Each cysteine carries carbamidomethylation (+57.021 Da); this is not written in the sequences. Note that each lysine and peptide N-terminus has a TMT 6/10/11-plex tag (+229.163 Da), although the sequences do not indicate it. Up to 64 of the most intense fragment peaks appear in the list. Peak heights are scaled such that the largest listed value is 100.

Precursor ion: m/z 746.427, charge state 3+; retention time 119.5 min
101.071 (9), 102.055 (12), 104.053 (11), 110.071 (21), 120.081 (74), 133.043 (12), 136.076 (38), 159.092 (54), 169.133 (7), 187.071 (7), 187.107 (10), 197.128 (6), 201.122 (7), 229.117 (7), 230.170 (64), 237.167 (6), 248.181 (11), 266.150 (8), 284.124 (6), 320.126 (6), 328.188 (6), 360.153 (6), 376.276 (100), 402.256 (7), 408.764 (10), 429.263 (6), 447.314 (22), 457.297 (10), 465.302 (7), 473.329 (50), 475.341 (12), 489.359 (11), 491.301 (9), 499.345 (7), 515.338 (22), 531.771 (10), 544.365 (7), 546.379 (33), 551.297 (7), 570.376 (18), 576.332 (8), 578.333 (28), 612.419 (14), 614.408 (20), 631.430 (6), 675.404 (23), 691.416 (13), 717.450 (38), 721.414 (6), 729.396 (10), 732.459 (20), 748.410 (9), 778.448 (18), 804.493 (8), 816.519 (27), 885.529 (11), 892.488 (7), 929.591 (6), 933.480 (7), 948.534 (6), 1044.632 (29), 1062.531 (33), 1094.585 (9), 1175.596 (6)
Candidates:
1) NILFVIDVSGSMWGIK 0.99
Modified residues: only the fixed ones; Molecular formula: C99[13C]8H171N21[15N]2O26S; Protein: Inter-alpha-trypsin inhibitor heavy chain 2 (ITIH2, A0AAA9RW75); Position in protein: 383-398; Taxon: Bos taurus; Precursor neutral mass: 2236.259 Da; Residues the ladder does not order: N1-I2, S9-M12
Peaks accounted for:
101.071 9 unassigned
102.055 12 unassigned
104.053 11 imm. M
110.071 21 unassigned
120.081 74 imm. F
133.043 12 unassigned
136.076 38 unassigned
159.092 54 imm. W
169.133 7 unassigned
187.071 7 unassigned
187.107 10 VS internal
197.128 6 unassigned
201.122 7 ID-CO internal
229.117 7 ID internal
230.170 64 cleaved tag
237.167 6 unassigned
248.181 11 unassigned
266.150 8 unassigned
284.124 6 unassigned
320.126 6 unassigned
328.188 6 VID internal
360.153 6 unassigned
376.276 100 y1
402.256 7 unassigned
408.764 10 unassigned
429.263 6 unassigned
447.314 22 unassigned
457.297 10 b2
465.302 7 unassigned
473.329 50 unassigned
475.341 12 unassigned
489.359 11 y2
491.301 9 unassigned
499.345 7 unassigned
515.338 22 unassigned
531.771 10 unassigned
544.365 7 unassigned
546.379 33 y3
551.297 7 unassigned
570.376 18 b3
576.332 8 unassigned
578.333 28 unassigned
612.419 14 unassigned
614.408 20 unassigned
631.430 6 unassigned
675.404 23 unassigned
691.416 13 unassigned
717.450 38 b4
721.414 6 unassigned
729.396 10 unassigned
732.459 20 y4
748.410 9 unassigned
778.448 18 unassigned
804.493 8 unassigned
816.519 27 b5
885.529 11 unassigned
892.488 7 unassigned
929.591 6 b6
933.480 7 unassigned
948.534 6 unassigned
1044.632 29 b7
1062.531 33 unassigned
1094.585 9 y8
1175.596 6 unassigned

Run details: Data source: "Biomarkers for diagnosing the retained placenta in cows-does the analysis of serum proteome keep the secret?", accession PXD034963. The sample comes from Bos taurus. Sample conditions: material: serum; time: 12-24 h after calving; mixed groups: retained placenta and physiologic puerperium samples plus pooled internal standard. The protease here was trypsin. Spectra from Q Exactive.